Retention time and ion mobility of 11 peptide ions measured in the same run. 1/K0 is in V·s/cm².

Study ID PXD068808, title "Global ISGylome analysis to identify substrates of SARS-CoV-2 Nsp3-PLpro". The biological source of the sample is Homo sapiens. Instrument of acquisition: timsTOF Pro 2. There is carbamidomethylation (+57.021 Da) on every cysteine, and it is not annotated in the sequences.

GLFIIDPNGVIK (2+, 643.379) RT 45.5 min; 1/K0 = 0.910
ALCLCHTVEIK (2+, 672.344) RT 30.4 min; 1/K0 = 0.958
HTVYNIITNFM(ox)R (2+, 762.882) RT 36.6 min; 1/K0 = 0.976
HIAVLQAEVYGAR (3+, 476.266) RT 31.2 min; 1/K0 = 0.793
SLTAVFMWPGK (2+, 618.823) RT 45.0 min; 1/K0 = 0.873
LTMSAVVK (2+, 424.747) RT 28.5 min; 1/K0 = 0.733
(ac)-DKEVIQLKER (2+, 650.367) RT 33.0 min; 1/K0 = 0.943
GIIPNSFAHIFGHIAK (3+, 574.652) RT 42.4 min; 1/K0 = 0.823
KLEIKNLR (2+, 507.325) RT 24.0 min; 1/K0 = 0.831
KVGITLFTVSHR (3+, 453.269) RT 31.9 min; 1/K0 = 0.755
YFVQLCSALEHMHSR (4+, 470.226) RT 37.4 min; 1/K0 = 0.744